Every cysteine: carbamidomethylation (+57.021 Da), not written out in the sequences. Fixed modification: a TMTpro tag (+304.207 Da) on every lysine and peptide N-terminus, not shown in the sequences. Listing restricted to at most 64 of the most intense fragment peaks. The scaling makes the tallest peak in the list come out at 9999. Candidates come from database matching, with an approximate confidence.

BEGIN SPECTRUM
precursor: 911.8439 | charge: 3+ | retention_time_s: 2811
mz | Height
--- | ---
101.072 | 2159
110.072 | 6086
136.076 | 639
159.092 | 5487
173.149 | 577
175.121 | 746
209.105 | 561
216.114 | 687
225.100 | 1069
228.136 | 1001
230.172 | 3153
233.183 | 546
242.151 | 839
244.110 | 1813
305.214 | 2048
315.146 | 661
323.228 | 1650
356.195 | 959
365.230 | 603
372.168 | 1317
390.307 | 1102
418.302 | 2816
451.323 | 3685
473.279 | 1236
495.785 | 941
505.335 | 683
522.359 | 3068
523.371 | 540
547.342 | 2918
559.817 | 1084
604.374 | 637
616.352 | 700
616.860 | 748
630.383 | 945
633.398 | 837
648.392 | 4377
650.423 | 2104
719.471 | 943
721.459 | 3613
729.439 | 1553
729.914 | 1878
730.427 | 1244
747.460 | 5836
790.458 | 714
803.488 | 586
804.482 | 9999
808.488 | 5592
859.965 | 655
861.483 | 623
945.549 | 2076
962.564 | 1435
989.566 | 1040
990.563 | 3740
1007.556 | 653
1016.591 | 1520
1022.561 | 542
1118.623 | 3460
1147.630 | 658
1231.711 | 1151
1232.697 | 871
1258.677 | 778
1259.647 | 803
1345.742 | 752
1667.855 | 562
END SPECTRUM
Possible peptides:
#1 LETVGWQLNLQMAHSAQAK (0.99)
PTMs: only the fixed ones; Molecular formula: C109[13C]14H199N29[15N]4O34S; Theoretical neutral mass: 2732.4929 Da; Precursor error: +6.2 ppm; Share of listed intensity explained: 79%; Backbone bonds with an ion: 17 of 18; From protein: COMM domain-containing protein 10 (Commd10, Q8JZY2); Residues: 134-152; Order not fixed by the main ion series: L10-Q11
Annotated peaks: 451.32 -> y1 +K, 522.36 -> y2 +A, 650.42 -> y3 +Q, 721.46 -> y4 +A, 808.49 -> y5 +S, 945.55 -> y6 +H, 473.28 -> y6++, 1016.59 -> y7 +A, 1147.63 -> y8 +M, 418.30 -> b1 +L, 547.34 -> b2 +E, 648.39 -> b3 +T, 747.46 -> b4 +V, 804.48 -> b5 +G, 990.56 -> b6 +W, 1118.62 -> b7 +Q, 1231.71 -> b8 +L, 1345.74 -> b9 +N, 505.34 -> y2-NH3, 633.40 -> y3-NH3, 1258.68 -> y9-NH3, 630.38 -> b3-H2O, 390.31 -> a1, 719.47 -> a4, 962.56 -> a6, 209.11 -> int AH, 216.11 -> int GW-CO, 225.10 -> int HS, 228.14 -> int LN, 242.15 -> int QL, 244.11 -> int GW, 315.15 -> int WQ, 356.20 -> int QLN, 372.17 -> int GWQ, 101.07 -> imm Q, 110.07 -> imm H, 159.09 -> imm W, 305.21 -> whole tag

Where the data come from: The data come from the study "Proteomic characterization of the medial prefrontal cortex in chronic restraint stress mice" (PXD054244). Derived from Mus musculus. Cleaved with trypsin. Mass spectrometer: Orbitrap Fusion Lumos.